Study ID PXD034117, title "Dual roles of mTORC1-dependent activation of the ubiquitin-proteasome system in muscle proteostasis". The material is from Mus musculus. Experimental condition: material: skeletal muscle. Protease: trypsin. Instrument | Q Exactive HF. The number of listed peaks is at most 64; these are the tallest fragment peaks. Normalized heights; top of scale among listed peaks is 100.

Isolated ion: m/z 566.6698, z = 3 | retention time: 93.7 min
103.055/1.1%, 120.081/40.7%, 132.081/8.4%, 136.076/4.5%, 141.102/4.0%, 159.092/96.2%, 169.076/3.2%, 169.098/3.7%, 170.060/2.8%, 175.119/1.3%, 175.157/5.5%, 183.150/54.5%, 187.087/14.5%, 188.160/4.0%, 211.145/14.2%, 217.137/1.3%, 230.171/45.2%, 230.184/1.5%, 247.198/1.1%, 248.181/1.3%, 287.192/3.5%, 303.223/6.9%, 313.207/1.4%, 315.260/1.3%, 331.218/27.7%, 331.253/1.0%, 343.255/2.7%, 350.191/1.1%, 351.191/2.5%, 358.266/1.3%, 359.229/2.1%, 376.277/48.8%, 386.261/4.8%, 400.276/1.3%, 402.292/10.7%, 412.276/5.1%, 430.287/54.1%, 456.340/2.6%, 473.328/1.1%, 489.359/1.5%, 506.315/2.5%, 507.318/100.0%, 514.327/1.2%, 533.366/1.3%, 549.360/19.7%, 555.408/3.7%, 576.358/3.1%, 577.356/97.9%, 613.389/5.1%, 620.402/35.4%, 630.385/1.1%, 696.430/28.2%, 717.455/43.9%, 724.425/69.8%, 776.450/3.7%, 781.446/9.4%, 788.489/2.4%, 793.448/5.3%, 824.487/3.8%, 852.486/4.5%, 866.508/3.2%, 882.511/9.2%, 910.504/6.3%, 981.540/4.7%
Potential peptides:
1. (+229.16)-TVFFWAPIMK(+229.16) (confident, 99%)
Chemical formula: C79[13C]8H130N14[15N]2O16S; Theoretical neutral mass: 1696.9781 Da; Explained intensity: 87%; Cleavages seen: 9 of 9; Protein: Mitochondrial pyruvate carrier 2 (Mpc2, Q9D023); Observed mass: 1696.988 Da; Order not shown by the fragments: none
Annotated peaks:
mz,ion
507.32,y2
577.36,b3
159.09,imm W
724.43,b4
183.15,int PI-CO
430.29,b2
376.28,y1
230.17,cleaved tag
717.46,y4
120.08,imm F
620.40,y3
696.43,a4
331.22,b1
549.36,a3
211.15,int PI
402.29,a2
882.51,a5
303.22,a1
910.50,b5
412.28,b2-H2O
981.54,b6
141.10,int AP-CO
169.10,int AP
788.49,y5
359.23,y4²⁺
358.27,y1-H2O